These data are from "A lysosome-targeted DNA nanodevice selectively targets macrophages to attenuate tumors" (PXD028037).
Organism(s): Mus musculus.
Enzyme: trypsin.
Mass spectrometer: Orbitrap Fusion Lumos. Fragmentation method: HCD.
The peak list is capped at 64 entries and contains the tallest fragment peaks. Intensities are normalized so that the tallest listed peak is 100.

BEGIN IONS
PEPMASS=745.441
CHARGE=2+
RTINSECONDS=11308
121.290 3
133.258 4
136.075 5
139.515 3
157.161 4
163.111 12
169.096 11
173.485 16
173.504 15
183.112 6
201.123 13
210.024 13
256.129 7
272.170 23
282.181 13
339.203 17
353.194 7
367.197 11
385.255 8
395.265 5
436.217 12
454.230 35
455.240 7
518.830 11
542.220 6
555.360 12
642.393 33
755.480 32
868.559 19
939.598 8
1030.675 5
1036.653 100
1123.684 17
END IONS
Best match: [Gln->pyro-Glu]-QAALSPALLSGLLPR - secure, 99%
Modified residues: cyclisation to pyroglutamate on the N-terminus
Formula: C68H116N18O19
Monoisotopic mass: 1488.8664 Da
Intensity explained: 79%
Backbone bonds with an ion: 9 of 14
Precursor neutral mass: 1488.867 Da
Peaks accounted for:
1036.653  y10
454.230  b5
642.393  y6
755.480  y7
272.170  y2
868.559  y8
1123.684  y11
339.203  a4
282.181  PAL internal
201.123  LS internal
436.217  b5-H2O
555.360  y5
169.096  PA internal
518.830  y10++
367.197  b4
385.255  y3
939.598  y9
256.129  SPA internal
183.112  LS-H2O internal
395.265  PALL internal